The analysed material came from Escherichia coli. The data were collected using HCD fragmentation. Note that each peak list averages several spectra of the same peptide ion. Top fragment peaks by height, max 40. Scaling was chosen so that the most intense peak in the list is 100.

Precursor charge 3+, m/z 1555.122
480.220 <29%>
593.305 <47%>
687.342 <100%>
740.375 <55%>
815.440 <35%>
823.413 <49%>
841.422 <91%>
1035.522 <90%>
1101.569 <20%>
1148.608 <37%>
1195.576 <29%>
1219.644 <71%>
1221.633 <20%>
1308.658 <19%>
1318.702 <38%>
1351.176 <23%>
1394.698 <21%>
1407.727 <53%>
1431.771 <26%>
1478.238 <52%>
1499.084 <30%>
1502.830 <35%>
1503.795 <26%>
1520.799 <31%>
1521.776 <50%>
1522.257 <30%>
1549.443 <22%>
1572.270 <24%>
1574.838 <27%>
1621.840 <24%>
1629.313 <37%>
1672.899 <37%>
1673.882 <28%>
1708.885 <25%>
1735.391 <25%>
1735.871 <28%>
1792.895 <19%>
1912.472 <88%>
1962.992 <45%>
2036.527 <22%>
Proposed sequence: GLHGDLFTPAADLVLTSPASPATDDAEQEAVAALVALGYKPQEASR [0.90]
Theoretical neutral mass: 4662.3453 Da
Explained intensity: 66%
Cleavages seen: 17 of 45
Protein: Holliday junction branch migration complex subunit RuvA (ruvA, P0A809)
Protein positions: 134-179
Species: Escherichia coli
Identified fragments: 480.220: b5; 593.305: b6; 687.342: y6; 740.375: b7; 815.440: y7; 823.413: b8-H2O; 841.422: b8; 1035.522: y9; 1148.608: y10; 1195.576: b12; 1219.644: y11; 1308.658: b13; 1318.702: y12; 1407.727: b14; 1478.238: y29++; 1502.830: y14; 1520.799: b15; 1521.776: y30++; 1522.257: y30++ isotope; 1549.443: parent-NH3+++; 1572.270: y31++; 1621.840: b16; 1708.885: b17